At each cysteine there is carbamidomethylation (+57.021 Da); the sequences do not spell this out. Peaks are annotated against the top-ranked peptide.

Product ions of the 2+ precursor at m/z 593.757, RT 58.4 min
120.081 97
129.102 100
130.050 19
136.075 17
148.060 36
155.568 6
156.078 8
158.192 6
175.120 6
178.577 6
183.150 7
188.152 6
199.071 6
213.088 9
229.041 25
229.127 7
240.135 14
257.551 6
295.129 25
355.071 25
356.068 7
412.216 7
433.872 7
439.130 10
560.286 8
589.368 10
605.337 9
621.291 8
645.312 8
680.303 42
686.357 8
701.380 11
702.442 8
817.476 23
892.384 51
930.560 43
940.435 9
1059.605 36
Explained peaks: imm. F at 120.08, y1-H2O at 130.05, imm. Y at 136.08, y1 at 148.06, y2 at 295.13, int CYD at 439.13, b5 at 680.30, b7 at 892.38
Putative IDs: {"KLCYDPDFE": "90%"}
PTMs: only the fixed ones
Calculated monoisotopic mass: 1185.5012 Da
Backbone bonds with an ion: 3 of 8
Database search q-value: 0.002
From protein: Glutathione S-transferase Mu 2 (GSTM2, P28161)
Position in protein: 113-121
Species: Homo sapiens
Neutral mass: 1185.499 Da
Order not fixed by the main ion series: K1-D5, P6-D7
Further peaks fit a co-eluting peptide: KEIDLLRTTV/2 at m/z 594.35, with y5 at 589.37, y7 at 817.48, y8 at 930.56, y9 at 1059.61

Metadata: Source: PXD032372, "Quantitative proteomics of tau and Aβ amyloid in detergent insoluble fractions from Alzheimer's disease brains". Sample organism: Homo sapiens. Sample conditions: material: frontal cortex; clinical group: Alzheimer's disease. Proteolytic enzyme: Lys-N. Spectra from Orbitrap Eclipse, fragmentation method HCD.